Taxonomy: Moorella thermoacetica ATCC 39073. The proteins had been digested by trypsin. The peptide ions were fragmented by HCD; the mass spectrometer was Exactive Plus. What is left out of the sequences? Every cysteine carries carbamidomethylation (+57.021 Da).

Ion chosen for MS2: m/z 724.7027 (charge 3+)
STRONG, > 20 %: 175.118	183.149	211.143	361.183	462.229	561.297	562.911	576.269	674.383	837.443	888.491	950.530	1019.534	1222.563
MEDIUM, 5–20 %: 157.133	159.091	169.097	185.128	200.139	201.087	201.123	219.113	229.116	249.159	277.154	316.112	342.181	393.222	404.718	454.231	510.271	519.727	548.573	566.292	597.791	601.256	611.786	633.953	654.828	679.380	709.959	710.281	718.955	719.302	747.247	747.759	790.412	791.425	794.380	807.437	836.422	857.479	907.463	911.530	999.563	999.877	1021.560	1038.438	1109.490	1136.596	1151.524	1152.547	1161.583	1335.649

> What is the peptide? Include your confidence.
IADHATNIAEDAIYLVTGER 0.99

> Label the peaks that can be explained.
y1+ at 175.118 | y3+ at 361.183 | y4+ at 462.229 | y5+ at 561.297 | y6+ at 674.383 | y7+ at 837.443 | y8+ at 950.530 | y9+ at 1021.560 | y10+ at 1136.596 | b2+ at 185.128 | b4++ at 219.113 | b8+ at 836.422 | b9+ at 907.463 | b9++ at 454.231 | b11+ at 1151.524 | b11++ at 576.269 | b12+ at 1222.563 | b12++ at 611.786 | b13+ at 1335.649 | a2+ at 157.133 | internal AE at 201.087 | internal VT at 201.123 | internal IY-CO at 249.159 | internal IY at 277.154 | internal AED at 316.112

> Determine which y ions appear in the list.
y1, y3, y4, y5, y6, y7, y8, y9 and y10.

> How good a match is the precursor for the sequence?
theoretical_mz=724.7026; error=+0.2 ppm.

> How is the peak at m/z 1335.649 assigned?
m/z 1335.649 is labelled b13+, which refers to the first 13 residues (IADHATNIAEDAI), charge 1+.